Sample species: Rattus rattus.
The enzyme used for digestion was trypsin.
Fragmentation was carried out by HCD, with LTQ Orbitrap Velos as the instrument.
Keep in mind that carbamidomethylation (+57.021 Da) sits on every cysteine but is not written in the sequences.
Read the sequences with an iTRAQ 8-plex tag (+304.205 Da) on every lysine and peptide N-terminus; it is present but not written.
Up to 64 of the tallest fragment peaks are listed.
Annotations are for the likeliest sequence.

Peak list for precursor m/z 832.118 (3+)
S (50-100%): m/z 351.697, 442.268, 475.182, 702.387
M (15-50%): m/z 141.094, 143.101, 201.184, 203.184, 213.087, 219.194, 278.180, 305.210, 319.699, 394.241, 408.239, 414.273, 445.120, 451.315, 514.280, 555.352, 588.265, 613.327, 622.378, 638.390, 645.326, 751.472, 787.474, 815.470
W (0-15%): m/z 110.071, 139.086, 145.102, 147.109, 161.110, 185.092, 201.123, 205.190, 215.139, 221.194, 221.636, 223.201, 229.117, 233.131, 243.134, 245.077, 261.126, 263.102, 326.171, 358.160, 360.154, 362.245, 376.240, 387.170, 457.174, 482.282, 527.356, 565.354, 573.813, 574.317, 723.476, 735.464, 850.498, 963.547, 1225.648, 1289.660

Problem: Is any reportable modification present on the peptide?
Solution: Yes, oxidation on M3.

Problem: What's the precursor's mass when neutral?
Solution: Neutral mass = 3 × (m/z − 1.00728) = 2493.332 Da.

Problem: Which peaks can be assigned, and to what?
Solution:
- y1, 451.32
- y2, 565.35
- y3, 622.38
- y4, 735.46
- y5, 850.50
- b1, 442.27
- b1^2+, 221.64
- b2, 555.35
- b2^2+, 278.18
- b3, 702.39
- b3^2+, 351.70
- b4, 815.47
- b4^2+, 408.24
- b6^2+, 514.28
- b8^2+, 645.33
- b3-64, 638.39
- b4-64, 751.47
- b6-64, 963.55
- b8-64, 1225.65
- a1, 414.27
- a2, 527.36
- a4, 787.47
- int. PD-28, 185.09
- int. DL-28, 201.12
- int. PD, 213.09
- int. LE-28, 215.14
- int. DL, 229.12
- int. LM[+15.9949]-28, 233.13
- int. LE, 243.13
- int. ED, 245.08
- int. LM[+15.9949], 261.13
- int. DF, 263.10
- int. LPD, 326.17
- int. LED, 358.16
- int. PDF, 360.15
- int. PDFD, 475.18
- int. PDFDL, 588.27
- imm(H), 110.07
- cleaved tag, 305.21

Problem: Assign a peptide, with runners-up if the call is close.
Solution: HLM[+15.9949]LPDFDLLEDIGNK, 99%

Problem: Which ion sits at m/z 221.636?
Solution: You are looking at b1^2+ at m/z 221.636, which corresponds to the first residue (H), charge 2+.